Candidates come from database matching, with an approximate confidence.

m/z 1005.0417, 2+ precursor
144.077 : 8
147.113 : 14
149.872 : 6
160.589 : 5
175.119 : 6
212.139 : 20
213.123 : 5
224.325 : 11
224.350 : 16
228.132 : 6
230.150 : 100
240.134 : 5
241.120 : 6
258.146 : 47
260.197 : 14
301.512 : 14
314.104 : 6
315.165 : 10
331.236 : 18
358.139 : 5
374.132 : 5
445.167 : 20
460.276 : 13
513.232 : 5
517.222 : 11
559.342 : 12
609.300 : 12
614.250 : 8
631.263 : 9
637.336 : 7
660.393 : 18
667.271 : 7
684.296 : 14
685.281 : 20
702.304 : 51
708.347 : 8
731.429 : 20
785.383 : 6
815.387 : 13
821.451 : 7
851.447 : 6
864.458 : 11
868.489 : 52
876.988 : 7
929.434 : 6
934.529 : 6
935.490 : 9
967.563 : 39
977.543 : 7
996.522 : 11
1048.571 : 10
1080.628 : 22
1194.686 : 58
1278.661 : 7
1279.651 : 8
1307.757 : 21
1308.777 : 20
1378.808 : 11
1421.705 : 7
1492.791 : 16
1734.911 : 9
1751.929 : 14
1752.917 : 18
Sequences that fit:
1. [Carbamidomethyl]-SLGSDNAINIVHATVEALK (prob. 0.70)
Observed mass: 2008.069 Da
Explained peaks: y1 = 147.113, y2 = 260.197, y3 = 331.236, y4 = 460.276, y5 = 559.342, y6 = 660.393, y7 = 731.429, y8 = 868.489, y9 = 967.563, y10 = 1080.628, y11 = 1194.686, y12 = 1307.757, y13 = 1378.808, y17 = 1751.929, b2 = 258.146, b3 = 315.165, b5 = 517.222, b6 = 631.263, b7 = 702.304, b8 = 815.387, b9 = 929.434, b12 = 1278.661, y17-NH3 = 1734.911, b2-H2O = 240.134, b6-NH3 = 614.250, b7-H2O = 684.296, b7-NH3 = 685.281, a2 = 230.150, prec-NH3^2+ = 996.522, int. GSDN = 374.132, y17 M+1 = 1752.917

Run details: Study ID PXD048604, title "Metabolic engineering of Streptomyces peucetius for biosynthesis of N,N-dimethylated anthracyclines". The sample was taken from Streptomyces peucetius subsp. caesius. The digestion used trypsin. Fragmentation by HCD; spectra measured on Q Exactive HF.